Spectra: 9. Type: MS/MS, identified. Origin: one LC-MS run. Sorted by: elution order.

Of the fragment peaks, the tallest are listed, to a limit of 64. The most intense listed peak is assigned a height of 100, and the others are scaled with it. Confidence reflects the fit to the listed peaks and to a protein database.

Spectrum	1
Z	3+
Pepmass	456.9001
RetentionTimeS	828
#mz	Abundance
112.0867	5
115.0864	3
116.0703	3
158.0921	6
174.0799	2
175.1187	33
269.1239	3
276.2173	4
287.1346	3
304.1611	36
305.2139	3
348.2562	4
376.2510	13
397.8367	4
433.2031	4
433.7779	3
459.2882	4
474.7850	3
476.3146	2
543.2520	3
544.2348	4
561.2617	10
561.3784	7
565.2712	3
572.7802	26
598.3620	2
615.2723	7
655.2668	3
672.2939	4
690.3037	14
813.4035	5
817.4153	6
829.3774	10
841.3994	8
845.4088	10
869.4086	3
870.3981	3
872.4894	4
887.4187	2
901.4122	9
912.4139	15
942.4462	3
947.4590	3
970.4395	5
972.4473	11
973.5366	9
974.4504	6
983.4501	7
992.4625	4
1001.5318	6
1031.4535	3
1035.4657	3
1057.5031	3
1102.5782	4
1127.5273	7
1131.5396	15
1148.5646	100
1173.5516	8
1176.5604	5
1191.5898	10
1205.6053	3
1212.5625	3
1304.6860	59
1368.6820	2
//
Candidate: (tmtpro)-AM(ox)REQEER (99%)
Assignments: 112.0867 -> imm. R-NH3, 158.0921 -> y1-NH3+, 175.1187 -> y1+, 287.1346 -> y2-NH3+, 304.1611 -> y2+, 305.2139 -> cleaved tag, 348.2562 -> a1+, 376.2510 -> b1+, 433.2031 -> y3+, 459.2882 -> b2-CH4SO+, 543.2520 -> y4-H2O+, 544.2348 -> y4-NH3+, 561.2617 -> y4+, 672.2939 -> y5-H2O+, 690.3037 -> y5+, 829.3774 -> y6-NH3+, 872.4894 -> b5-CH4SO+, 1001.5318 -> b6-CH4SO+, 1176.5604 -> b7-H2O+, 1368.6820 -> prec+

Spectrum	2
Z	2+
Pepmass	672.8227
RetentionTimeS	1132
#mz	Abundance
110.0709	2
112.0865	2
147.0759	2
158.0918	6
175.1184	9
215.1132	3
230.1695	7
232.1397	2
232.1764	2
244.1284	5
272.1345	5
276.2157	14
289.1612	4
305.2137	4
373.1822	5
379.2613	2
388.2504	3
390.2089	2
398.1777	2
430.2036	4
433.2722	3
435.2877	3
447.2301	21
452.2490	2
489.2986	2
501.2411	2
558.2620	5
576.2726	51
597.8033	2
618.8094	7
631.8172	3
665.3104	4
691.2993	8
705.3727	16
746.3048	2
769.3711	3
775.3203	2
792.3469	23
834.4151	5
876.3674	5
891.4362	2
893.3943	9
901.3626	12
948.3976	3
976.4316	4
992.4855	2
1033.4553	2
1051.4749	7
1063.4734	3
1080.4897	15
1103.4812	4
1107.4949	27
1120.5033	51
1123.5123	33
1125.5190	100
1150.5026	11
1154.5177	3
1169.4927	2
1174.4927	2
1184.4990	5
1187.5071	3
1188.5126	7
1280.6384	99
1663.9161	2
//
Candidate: (tmtpro)-M(ox)TTDEGTGGR (99%)
Assignments: 112.0865 -> imm. R-NH3, 158.0918 -> y1-NH3+, 175.1184 -> y1+, 215.1132 -> y2-NH3+, 232.1397 -> y2+, 272.1345 -> y3-NH3+, 289.1612 -> y3+, 305.2137 -> cleaved tag, 373.1822 -> y4-NH3+, 390.2089 -> y4+, 430.2036 -> y5-NH3+, 447.2301 -> y5+, 452.2490 -> b1+, 489.2986 -> b2-CH4SO+, 558.2620 -> y6-H2O+, 576.2726 -> y6+, 691.2993 -> y7+, 705.3727 -> b4-CH4SO+, 769.3711 -> b4+, 775.3203 -> y8-NH3+, 792.3469 -> y8+, 834.4151 -> b5-CH4SO+, 876.3674 -> y9-NH3+, 891.4362 -> b6-CH4SO+, 893.3943 -> y9+, 992.4855 -> b7-CH4SO+

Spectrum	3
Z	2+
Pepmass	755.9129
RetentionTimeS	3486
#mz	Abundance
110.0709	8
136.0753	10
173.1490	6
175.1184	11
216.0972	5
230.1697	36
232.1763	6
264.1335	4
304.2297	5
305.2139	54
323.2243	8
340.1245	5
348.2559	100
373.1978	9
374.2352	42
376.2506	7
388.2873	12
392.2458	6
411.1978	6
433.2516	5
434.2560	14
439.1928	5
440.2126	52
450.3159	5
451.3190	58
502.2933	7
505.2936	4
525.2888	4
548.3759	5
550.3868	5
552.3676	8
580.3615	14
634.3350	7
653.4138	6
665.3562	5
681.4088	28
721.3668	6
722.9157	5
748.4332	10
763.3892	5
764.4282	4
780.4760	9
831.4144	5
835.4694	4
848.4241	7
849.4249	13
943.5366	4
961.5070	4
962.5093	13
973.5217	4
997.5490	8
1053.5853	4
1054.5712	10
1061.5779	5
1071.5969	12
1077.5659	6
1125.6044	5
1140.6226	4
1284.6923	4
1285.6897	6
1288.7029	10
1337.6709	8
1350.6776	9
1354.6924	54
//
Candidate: (tmtpro)-EQNSPIYISR (90%)
Assignments: 136.0753 -> imm. Y, 175.1184 -> y1+, 305.2139 -> cleaved tag, 434.2560 -> b1+, 748.4332 -> y6+, 763.3892 -> b4+, 835.4694 -> y7+, 973.5217 -> b6+, 1077.5659 -> y9+
Probably mixed in: (tmtpro)-EAESQLVK(tmtpro)/2 at m/z 756.45, with 451.3190 -> y1+, 505.2936 -> b2+, 550.3868 -> y2+, 634.3350 -> b3+, 721.3668 -> b4+, 849.4249 -> b5+, 962.5093 -> b6+, 1061.5779 -> b7+

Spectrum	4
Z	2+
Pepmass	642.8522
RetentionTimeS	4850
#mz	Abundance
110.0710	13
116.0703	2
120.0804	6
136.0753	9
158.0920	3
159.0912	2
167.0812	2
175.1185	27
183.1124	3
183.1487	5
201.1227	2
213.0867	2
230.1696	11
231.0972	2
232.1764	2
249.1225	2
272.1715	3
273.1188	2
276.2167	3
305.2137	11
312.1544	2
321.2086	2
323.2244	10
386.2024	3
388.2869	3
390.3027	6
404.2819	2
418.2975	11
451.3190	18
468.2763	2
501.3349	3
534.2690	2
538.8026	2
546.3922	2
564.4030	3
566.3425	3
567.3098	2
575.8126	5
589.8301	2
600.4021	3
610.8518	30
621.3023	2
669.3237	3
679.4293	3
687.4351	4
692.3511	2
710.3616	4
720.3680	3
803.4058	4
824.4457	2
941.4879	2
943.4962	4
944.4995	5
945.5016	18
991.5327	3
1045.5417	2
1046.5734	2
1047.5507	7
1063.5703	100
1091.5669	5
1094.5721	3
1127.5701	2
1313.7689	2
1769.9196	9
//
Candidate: (tmtpro)-LM(ox)VSMLDR (90%)
Assignments: 158.0920 -> y1-NH3+, 175.1185 -> y1+, 273.1188 -> y2-NH3+, 305.2137 -> cleaved tag, 386.2024 -> y3-NH3+, 390.3027 -> a1+, 418.2975 -> b1+, 501.3349 -> b2-CH4SO+, 534.2690 -> y4+, 600.4021 -> b3-CH4SO+, 610.8518 -> prec-CH4SO++, 621.3023 -> y5+, 687.4351 -> b4-CH4SO+, 720.3680 -> y6+, 803.4058 -> y7-CH4SO+

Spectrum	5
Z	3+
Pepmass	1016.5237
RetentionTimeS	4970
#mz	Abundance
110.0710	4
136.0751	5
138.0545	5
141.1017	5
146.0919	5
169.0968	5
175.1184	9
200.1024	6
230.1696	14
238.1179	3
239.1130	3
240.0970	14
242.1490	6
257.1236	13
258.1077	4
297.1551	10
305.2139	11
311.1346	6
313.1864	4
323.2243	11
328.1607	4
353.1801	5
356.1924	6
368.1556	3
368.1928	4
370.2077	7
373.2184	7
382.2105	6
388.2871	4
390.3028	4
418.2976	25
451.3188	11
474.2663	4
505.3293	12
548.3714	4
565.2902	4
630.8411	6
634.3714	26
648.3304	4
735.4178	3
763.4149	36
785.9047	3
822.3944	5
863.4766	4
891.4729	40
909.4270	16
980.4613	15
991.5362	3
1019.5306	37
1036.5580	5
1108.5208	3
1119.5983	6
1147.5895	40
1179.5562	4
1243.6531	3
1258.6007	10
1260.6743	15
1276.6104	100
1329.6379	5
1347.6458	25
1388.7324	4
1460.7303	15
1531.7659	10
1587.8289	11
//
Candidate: (tmtpro)-ISEEQQQLQQALAPAQASSSSSTPTR (99%)
Assignments: 141.1017 -> int. AP-CO, 169.0968 -> int. AP, 175.1184 -> y1+, 200.1024 -> int. QA, 240.0970 -> int. EQ-H2O, 242.1490 -> int. QL, 257.1236 -> int. QQ, 258.1077 -> int. EQ, 297.1551 -> int. PAQ, 305.2139 -> cleaved tag, 313.1864 -> int. QAL, 328.1607 -> int. QQA, 356.1924 -> y3-NH3+, 368.1928 -> int. APAQ, 370.2077 -> int. QQL, 373.2184 -> y3+, 390.3028 -> a1+, 418.2976 -> b1+, 474.2663 -> y4+, 505.3293 -> b2+, 634.3714 -> b3+, 648.3304 -> y6+, 735.4178 -> a4+, 763.4149 -> b4+, 822.3944 -> y8+, 863.4766 -> a5+, 891.4729 -> b5+, 909.4270 -> y9+, 980.4613 -> y10+, 991.5362 -> a6+, 1019.5306 -> b6+, 1108.5208 -> y11+, 1119.5983 -> a7+, 1147.5895 -> b7+, 1179.5562 -> y12+, 1243.6531 -> b8-NH3+, 1258.6007 -> y13-H2O+, 1260.6743 -> b8+, 1276.6104 -> y13+, 1329.6379 -> y14-H2O+, 1347.6458 -> y14+, 1388.7324 -> b9+, 1460.7303 -> y15+, 1531.7659 -> y16+, 1587.8289 -> b11+

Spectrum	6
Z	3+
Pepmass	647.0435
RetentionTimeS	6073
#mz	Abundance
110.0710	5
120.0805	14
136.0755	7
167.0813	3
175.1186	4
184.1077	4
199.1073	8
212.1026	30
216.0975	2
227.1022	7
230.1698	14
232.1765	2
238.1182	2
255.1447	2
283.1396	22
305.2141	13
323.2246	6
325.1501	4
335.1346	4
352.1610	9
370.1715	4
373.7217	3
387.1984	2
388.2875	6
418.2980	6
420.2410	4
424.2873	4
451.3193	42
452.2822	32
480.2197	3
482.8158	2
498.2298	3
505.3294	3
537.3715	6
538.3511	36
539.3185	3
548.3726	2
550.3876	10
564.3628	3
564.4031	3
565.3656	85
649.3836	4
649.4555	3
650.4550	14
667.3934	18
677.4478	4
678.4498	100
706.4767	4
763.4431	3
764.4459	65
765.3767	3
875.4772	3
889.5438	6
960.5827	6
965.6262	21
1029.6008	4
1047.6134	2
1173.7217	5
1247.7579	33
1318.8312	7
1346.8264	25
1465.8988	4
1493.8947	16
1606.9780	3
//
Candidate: (tmtpro)-FLIPNASQPESK(tmtpro) (99%)
Assignments: 120.0805 -> imm. F, 184.1077 -> int. PN-CO, 199.1073 -> int. PE-CO, 212.1026 -> int. PN, 216.0975 -> int. SQ, 227.1022 -> int. PE, 283.1396 -> int. PNA, 305.2141 -> cleaved tag, 370.1715 -> int. PNAS, 373.7217 -> y4-H2O++, 424.2873 -> a1+, 451.3193 -> y1+, 452.2822 -> b1+, 498.2298 -> int. PNASQ, 537.3715 -> a2+, 538.3511 -> y2+, 565.3656 -> b2+, 649.3836 -> y3-H2O+, 650.4550 -> a3+, 667.3934 -> y3+, 678.4498 -> b3+, 764.4459 -> y4+, 875.4772 -> y5-NH3+, 889.5438 -> b5+, 960.5827 -> b6+, 1029.6008 -> b7-H2O+, 1047.6134 -> b7+
Probably mixed in: (tmtpro)-DIK(tmtpro)PANVFITATGVVK(tmtpro)/4 at m/z 647.15, with 550.3876 -> y2+, 649.4555 -> y3+, 706.4767 -> y4+, 965.6262 -> b3+, 1247.7579 -> b6+, 1346.8264 -> b7+, 1493.8947 -> b8+, 1606.9780 -> b9+

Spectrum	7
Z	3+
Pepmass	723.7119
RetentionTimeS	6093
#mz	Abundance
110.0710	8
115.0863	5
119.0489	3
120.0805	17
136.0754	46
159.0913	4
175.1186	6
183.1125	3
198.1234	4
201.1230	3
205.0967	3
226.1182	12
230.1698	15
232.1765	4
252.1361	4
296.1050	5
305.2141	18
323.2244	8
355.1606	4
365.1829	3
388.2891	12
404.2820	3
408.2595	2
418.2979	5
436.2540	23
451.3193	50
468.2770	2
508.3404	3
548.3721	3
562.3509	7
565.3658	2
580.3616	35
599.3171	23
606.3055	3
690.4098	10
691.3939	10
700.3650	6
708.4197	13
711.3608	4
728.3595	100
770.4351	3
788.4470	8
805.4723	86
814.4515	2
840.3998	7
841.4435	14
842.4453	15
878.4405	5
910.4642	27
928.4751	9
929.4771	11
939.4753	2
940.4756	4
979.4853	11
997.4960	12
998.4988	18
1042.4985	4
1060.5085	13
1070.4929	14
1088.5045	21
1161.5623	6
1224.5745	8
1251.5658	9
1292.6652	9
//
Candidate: (tmtpro)-MYELSC(cam)YLPQEK(tmtpro) (99%)
Assignments: 136.0754 -> imm. Y, 183.1125 -> int. LS-H2O, 198.1234 -> int. PQ-CO, 201.1230 -> int. LS, 226.1182 -> int. PQ, 305.2141 -> cleaved tag, 355.1606 -> int. PQE, 408.2595 -> a1+, 436.2540 -> b1+, 451.3193 -> y1+, 562.3509 -> y2-H2O+, 580.3616 -> y2+, 599.3171 -> b2+, 690.4098 -> y3-H2O+, 691.3939 -> y3-NH3+, 700.3650 -> a3+, 708.4197 -> y3+, 728.3595 -> b3+, 788.4470 -> y4-NH3+, 805.4723 -> y4+, 841.4435 -> b4+, 842.4453 -> b4+ M+1, 910.4642 -> b5-H2O+, 928.4751 -> b5+, 1060.5085 -> a6+, 1070.4929 -> b6-H2O+, 1088.5045 -> b6+, 1251.5658 -> b7+

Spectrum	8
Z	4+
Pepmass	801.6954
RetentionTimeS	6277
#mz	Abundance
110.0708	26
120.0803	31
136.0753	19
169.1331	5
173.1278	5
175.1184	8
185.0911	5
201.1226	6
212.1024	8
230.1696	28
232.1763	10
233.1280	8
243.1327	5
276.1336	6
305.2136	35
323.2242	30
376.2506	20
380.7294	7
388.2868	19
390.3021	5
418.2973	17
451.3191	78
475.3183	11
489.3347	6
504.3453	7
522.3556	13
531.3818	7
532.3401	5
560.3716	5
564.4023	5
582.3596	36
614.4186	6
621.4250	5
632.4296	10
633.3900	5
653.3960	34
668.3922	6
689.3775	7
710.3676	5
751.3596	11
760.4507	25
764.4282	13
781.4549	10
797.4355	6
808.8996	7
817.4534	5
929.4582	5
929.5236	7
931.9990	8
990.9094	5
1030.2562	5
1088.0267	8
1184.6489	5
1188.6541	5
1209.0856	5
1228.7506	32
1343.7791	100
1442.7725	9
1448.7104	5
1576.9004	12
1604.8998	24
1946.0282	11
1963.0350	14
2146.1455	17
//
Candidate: (tmtpro)-AVTGYK(tmtpro)DPYSGNTISLFQAMK(tmtpro) (98%)
Assignments: 120.0803 -> imm. F, 136.0753 -> imm. Y, 173.1278 -> int. VT-CO, 201.1226 -> int. VT, 276.1336 -> int. FQ, 305.2136 -> cleaved tag, 376.2506 -> b1+, 451.3191 -> y1+, 475.3183 -> b2+, 582.3596 -> y2+, 633.3900 -> b4+, 653.3960 -> y3+, 764.4282 -> y4-NH3+, 781.4549 -> y4+, 797.4355 -> prec-NH3++++, 1228.7506 -> b6+, 1343.7791 -> b7+, 1963.0350 -> b13+

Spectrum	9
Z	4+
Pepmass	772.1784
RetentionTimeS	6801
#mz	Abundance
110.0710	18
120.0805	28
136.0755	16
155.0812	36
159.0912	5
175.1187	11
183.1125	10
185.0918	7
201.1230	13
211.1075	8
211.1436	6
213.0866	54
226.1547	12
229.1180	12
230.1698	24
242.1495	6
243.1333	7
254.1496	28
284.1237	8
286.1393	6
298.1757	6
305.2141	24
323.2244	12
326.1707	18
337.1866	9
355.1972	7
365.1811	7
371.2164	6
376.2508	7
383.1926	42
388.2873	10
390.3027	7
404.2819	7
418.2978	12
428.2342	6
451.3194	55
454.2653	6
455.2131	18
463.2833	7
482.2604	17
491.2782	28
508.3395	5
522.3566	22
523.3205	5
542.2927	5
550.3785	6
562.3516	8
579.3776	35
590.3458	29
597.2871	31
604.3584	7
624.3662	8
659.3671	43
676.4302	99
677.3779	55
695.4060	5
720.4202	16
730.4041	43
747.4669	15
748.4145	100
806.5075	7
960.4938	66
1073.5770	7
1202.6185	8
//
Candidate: (tmtpro)-GEVSAPDLEVSLPGVEVDIQAPGAK(tmtpro) (99%)
Assignments: 155.0812 -> int. PG, 183.1125 -> int. SL-H2O, 185.0918 -> int. PD-CO, 201.1230 -> int. SL, 211.1075 -> int. EV-H2O, 211.1436 -> int. LP, 213.0866 -> int. PD, 229.1180 -> int. EV, 242.1495 -> int. IQ, 243.1333 -> int. LE, 254.1496 -> int. PGV, 284.1237 -> int. APD, 286.1393 -> int. GVE, 298.1757 -> int. SLP, 305.2141 -> cleaved tag, 326.1707 -> int. PDL, 355.1972 -> int. VSAP, 383.1926 -> int. PGVE, 451.3194 -> y1+, 455.2131 -> int. PDLE, 463.2833 -> a2+, 482.2604 -> int. PGVEV, 491.2782 -> b2+, 522.3566 -> y2+, 562.3516 -> a3+, 579.3776 -> y3+, 590.3458 -> b3+, 597.2871 -> int. PGVEVD, 659.3671 -> b4-H2O+, 676.4302 -> y4+, 677.3779 -> b4+, 720.4202 -> a5+, 730.4041 -> b5-H2O+, 747.4669 -> y5+, 748.4145 -> b5+, 960.4938 -> b7+, 1073.5770 -> b8+, 1202.6185 -> b9+

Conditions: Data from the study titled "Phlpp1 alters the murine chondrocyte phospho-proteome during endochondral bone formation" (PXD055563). The sample comes from Mus musculus. Sample details: material: chondrocytes; extract: total protein (unenriched); fraction: 09. Digestion of the proteins employed trypsin. Which instrument? Orbitrap Fusion Lumos.